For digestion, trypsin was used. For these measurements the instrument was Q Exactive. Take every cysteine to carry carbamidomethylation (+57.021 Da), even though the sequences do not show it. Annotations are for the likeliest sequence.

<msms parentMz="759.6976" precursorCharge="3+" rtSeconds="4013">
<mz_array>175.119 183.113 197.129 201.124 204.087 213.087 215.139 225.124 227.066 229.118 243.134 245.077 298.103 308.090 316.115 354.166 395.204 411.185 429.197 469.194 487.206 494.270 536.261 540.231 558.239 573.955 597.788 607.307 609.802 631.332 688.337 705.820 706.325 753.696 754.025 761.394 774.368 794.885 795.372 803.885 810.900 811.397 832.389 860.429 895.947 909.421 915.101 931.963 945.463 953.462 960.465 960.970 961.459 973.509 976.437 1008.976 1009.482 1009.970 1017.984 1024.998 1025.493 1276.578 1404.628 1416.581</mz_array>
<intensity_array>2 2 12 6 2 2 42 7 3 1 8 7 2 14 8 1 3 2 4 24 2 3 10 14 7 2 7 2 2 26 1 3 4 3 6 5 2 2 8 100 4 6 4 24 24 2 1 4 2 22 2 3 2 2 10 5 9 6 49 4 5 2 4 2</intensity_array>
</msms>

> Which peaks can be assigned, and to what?
175.119 is y1 +R, 395.204 is y3 +YG, 494.270 is y4 +V, 631.332 is y5 +H, 909.421 is y7 +YD, 597.788 is y9 2+ +RE, 705.820 is y11 2+ +TD, 803.885 is y13 2+ +PV, 860.429 is y14 2+ +L, 895.947 is y15 2+ +A, 953.462 is y16 2+ +D, 1017.984 is y17 2+ +E, 243.134 is b2 +EI, 487.206 is b4 +ED, 558.239 is b5 +A, 794.885 is y13-H2O 2+, 795.372 is y13-NH3 2+, 1008.976 is y17-H2O 2+, 1009.482 is y17-NH3 2+, 225.124 is b2-H2O, 354.166 is b3-H2O, 469.194 is b4-H2O, 540.231 is b5-H2O, 215.139 is a2, 753.696 is parent-H2O 3+, 754.025 is parent-NH3 3+, 183.113 is int VT-H2O, 197.129 is int PV, 201.124 is int VT, 227.066 is int ED-H2O, 245.077 is int ED, 298.103 is int EDA-H2O, 316.115 is int EDA, 429.197 is int IEDA, 706.325 is y11 2+ 13C

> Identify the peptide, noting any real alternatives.
1) EIEDALPVTDREYDHVYGR (confidence 99%)

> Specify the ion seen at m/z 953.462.
mz=953.462; ion=y16 2+; description=the last 16 residues (DALPVTDREYDHVYGR), charge 2+

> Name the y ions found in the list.
y1, y3, y4, y5, y7, y9, y11, y13, y14, y15, y16 and y17.

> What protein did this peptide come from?
Hemelipoglycoprotein, putative (IscW_ISCW012424, B7QGE3, Ixodes scapularis), residues 545 to 563.